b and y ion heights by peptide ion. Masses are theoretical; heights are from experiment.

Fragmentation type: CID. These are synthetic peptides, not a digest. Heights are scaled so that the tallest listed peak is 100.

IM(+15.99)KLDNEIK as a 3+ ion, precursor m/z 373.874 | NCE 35
- 147.1128 10 "y1+"
- 260.1969 32 "y2+"
- 261.1267 10 "b2+"
- 309.1700 10 "b5++"
- 366.1915 2 "b6++"
- 389.2395 4 "y3+"
- 430.2478 44 "y7++"
- 487.2548 10 "b8++"
- 502.3058 3 "b4+"
- 503.2824 100 "y4+"
- 617.3327 2 "b5+"
- 618.3093 4 "y5+"
- 731.3934 5 "y6+"
- 860.4182 4 "b7+"

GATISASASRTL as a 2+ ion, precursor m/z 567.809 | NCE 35
- 230.1135 2 "b3+"
- 233.1496 27 "y2+"
- 343.1976 6 "b4+"
- 389.2507 18 "y3+"
- 430.2296 6 "b5+"
- 451.7382 13 "b10++"
- 453.2562 3 "y9++"
- 476.2827 29 "y4+"
- 501.2667 17 "b6+"
- 502.2620 100 "b11++"
- 503.7800 6 "y10++"
- 539.2986 3 "y11++"
- 547.3198 19 "y5+"
- 588.2988 5 "b7+"
- 634.3519 29 "y6+"
- 659.3359 9 "b8+"
- 705.3890 16 "y7+"
- 746.3679 9 "b9+"
- 792.4210 28 "y8+"
- 902.4690 70 "b10+"
- 905.5051 3 "y9+"
- 1003.5167 11 "b11+"

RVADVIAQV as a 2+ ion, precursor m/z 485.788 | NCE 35
- 246.1448 18 "y2+"
- 317.1819 20 "y3+"
- 327.2139 12 "b3+"
- 363.2189 94 "b7++"
- 427.2481 100 "b8++"
- 430.2660 7 "y4+"
- 442.2408 3 "b4+"
- 529.3344 1 "y5+"
- 541.3093 19 "b5+"
- 654.3933 87 "b6+"
- 725.4304 45 "b7+"
- 853.4890 16 "b8+"